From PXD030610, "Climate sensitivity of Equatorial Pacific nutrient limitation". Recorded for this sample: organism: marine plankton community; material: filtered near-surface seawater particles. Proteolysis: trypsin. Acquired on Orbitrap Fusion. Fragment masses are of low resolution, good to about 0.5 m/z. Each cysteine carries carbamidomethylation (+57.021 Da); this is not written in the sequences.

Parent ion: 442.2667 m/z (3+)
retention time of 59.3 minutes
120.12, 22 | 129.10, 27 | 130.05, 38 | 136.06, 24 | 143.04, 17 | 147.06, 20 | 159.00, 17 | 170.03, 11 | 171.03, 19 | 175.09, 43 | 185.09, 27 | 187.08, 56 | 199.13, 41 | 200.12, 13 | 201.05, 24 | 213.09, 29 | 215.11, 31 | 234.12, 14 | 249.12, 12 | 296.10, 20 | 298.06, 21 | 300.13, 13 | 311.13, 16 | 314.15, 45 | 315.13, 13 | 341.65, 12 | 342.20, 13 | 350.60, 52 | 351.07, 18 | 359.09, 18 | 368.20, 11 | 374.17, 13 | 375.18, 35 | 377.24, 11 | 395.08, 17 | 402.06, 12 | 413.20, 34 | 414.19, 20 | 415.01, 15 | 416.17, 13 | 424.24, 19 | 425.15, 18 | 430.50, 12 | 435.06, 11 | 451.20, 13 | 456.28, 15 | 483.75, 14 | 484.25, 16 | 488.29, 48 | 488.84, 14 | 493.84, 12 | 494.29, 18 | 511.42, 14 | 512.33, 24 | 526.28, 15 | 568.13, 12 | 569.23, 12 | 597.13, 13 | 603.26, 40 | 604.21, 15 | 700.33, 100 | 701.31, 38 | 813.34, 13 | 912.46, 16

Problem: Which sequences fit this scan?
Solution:
1) TIVVVLPDLAER, 0.99

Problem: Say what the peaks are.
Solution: [(175.09, "y1"), (187.08, "a2"), (215.11, "b2"), (314.15, "b3"), (350.60, "y6++"), (375.18, "y3"), (413.20, "b4"), (488.29, "y4"), (494.29, "b5-H2O"), (511.42, "b10++"), (512.33, "b5"), (603.26, "y5"), (604.21, "y5 M+1"), (700.33, "y6"), (701.31, "y6 M+1"), (813.34, "y7"), (912.46, "y8")]

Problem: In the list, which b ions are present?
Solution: b2, b3, b4, b5 and b10.

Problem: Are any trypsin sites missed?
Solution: No.